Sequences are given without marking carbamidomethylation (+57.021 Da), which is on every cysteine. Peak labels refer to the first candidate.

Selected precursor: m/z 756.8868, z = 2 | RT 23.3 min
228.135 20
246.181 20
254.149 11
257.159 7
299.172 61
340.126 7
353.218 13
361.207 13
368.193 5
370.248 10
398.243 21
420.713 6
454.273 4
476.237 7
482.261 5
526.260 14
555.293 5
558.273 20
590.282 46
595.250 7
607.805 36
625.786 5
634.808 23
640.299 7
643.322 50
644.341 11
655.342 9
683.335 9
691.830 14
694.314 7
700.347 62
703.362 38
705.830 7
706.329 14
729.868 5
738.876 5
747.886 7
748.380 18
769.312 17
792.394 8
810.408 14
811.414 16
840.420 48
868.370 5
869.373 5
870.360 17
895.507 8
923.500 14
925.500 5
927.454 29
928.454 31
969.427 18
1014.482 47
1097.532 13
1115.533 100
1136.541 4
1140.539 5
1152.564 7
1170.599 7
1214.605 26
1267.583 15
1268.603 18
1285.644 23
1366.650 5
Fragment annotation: 228.14 b2; 246.18 y2; 299.17 b3; 361.21 y3; 370.25 a4; 398.24 b4; 420.71 y7++; 476.24 y4; 482.26 b5-NH3; 558.27 y10++; 590.28 y5; 607.81 y11++; 625.79 b12-NH3++; 634.81 y12-NH3++; 643.32 y12++; 655.34 b7-H2O; 691.83 y13-NH3++; 700.35 y13++; 703.36 y6; 747.89 prec-H2O++; 748.38 prec-NH3++; 792.39 b8-H2O; 810.41 b8; 840.42 y7; 923.50 b9; 927.45 y8; 928.45 y8 isotope; 1014.48 y9; 1097.53 y10-H2O; 1115.53 y10; 1152.56 b11; 1214.61 y11; 1267.58 b12; 1268.60 y12-NH3; 1285.64 y12; 1366.65 b13
ID: INAVTSSHINDDVK (near certain, 99%)
Mods: none
Elemental formula: C63H105N19O24
Error: +0.7 ppm
Backbone bonds with an ion: 13 of 13
From protein: HpcH/HpaI aldolase/citrate lyase domain-containing protein (EDS130_LOCUS4909, A0A813SUW5)
Precursor neutral mass: 1511.759 Da
Order taken from the database: none

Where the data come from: Sample from Adineta vaga. Peptides were generated by digestion with trypsin. Spectra were acquired on timsTOF Pro.